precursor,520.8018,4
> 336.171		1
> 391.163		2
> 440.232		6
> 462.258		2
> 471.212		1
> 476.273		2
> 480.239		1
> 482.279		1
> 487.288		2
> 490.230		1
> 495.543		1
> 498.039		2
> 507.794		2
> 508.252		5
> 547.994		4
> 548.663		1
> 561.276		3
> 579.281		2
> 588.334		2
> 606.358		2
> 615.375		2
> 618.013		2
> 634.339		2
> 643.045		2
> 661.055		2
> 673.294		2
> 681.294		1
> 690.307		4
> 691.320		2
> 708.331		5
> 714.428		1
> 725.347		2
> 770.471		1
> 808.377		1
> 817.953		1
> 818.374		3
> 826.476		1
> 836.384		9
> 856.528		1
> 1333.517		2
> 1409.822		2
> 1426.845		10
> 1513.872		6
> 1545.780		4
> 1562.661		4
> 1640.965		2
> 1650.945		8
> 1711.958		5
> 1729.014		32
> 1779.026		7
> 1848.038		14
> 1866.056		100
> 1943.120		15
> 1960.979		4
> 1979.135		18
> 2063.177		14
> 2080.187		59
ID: TLSKKVRKELSRVDQRH
Confidence: highly likely
Modifications: none | Molecular formula: C88H158N32O26 | Calculated mass: 2079.2025 Da | Share of listed intensity explained: 55% | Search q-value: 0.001 | From protein: Pre-rRNA-processing protein TSR1 homolog (TSR1, Q2NL82)
Assigned peaks: 440.232 y3 | 495.543 y16^4 | 634.339 y10^2 | 1640.965 b14 | 1650.945 y13 | 1779.026 y14 | 1848.038 y15-H2O | 1866.056 y15 | 1979.135 y16 | 2080.187 precursor

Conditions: Organism(s): Homo sapiens. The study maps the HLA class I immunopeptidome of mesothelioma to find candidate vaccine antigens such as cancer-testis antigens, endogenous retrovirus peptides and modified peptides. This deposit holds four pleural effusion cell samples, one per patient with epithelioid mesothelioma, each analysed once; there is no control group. Enzyme: none (no digestion step). The data come from Bruker Daltonics timsTOF series.